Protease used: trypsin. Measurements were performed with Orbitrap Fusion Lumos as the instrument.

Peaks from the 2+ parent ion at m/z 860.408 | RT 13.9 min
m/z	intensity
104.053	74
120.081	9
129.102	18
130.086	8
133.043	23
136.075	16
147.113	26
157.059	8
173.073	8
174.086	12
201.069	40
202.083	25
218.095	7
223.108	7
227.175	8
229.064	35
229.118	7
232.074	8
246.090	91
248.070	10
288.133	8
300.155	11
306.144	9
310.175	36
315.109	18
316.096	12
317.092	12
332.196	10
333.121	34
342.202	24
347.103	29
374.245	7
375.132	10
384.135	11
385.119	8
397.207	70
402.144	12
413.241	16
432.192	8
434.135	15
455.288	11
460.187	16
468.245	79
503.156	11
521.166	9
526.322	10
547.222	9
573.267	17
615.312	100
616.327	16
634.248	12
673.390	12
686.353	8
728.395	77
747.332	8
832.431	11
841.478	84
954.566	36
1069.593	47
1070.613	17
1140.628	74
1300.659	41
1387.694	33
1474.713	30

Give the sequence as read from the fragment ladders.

From precursor m/z 860.408 and charge 2+, the neutral mass comes to 1718.801 Da.

y ladder, starting at 19.018 for water plus a proton, read from the C-terminus:
y1 147.113: +128.095 = K
y2 310.175: +163.062 = Y
y3 397.207: +87.032 = S
y4 468.245: +71.038 = A
y5 615.312: +147.067 = F
y6 728.395: +113.083 = L/I
y7 841.478: +113.083 = L/I
y8 954.566: +113.088 = L/I
y9 1069.593: +115.027 = D
y10 1140.628: +71.035 = A
y11 1300.659: +160.031 = C(+57.02)
y12 1387.694: +87.035 = S
y13 1474.713: +87.019 = S
Spacing between the final y ion and MH+: 245.10 = a gap consistent with M + N

The b ions, taken from the N-terminus, build up from a proton (1.007):
b2 246.090: +245.083 = a gap consistent with M + N
b3 333.121: +87.031 = S

These steps get as far as (245.083 Da)SSC[Carbamidomethyl]ADLLLFASYK, leaving the gaps open. I and L are not distinguished.

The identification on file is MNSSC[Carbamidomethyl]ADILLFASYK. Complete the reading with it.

245.083: MN, 245.083 by calculation
The whole peptide comes to 1718.801 Da, against 1718.801 measured.

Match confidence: confident
Marked peaks: 104.053 (imm. M); 120.081 (imm. F); 129.102 (y1-H2O); 130.086 (y1-NH3); 133.043 (imm. C(cam)); 136.075 (imm. Y); 147.113 (y1); 174.086 (NS-CO internal); 202.083 (NS internal); 218.095 (a2); 227.175 (IL internal); 229.064 (b2-NH3); 229.118 (DI internal); 232.074 (C[Carbamidomethyl]A internal); 246.090 (b2); 248.070 (SC[Carbamidomethyl] internal); 288.133 (FAS-H2O internal); 300.155 (ADI internal); 306.144 (FAS internal); 310.175 (y2); 315.109 (b3-H2O); 316.096 (b3-NH3); 332.196 (LFA internal); 333.121 (b3); 342.202 (DIL internal); 347.103 (C[Carbamidomethyl]AD internal); 374.245 (LLF internal); 397.207 (y3); 402.144 (b4-H2O); 413.241 (ADIL internal); 434.135 (SC[Carbamidomethyl]AD internal); 455.288 (DILL internal); 460.187 (C[Carbamidomethyl]ADI internal); 468.245 (y4); 615.312 (y5); 728.395 (y6); 841.478 (y7); 954.566 (y8); 1069.593 (y9); 1140.628 (y10); 1300.659 (y11); 1387.694 (y12); 1474.713 (y13)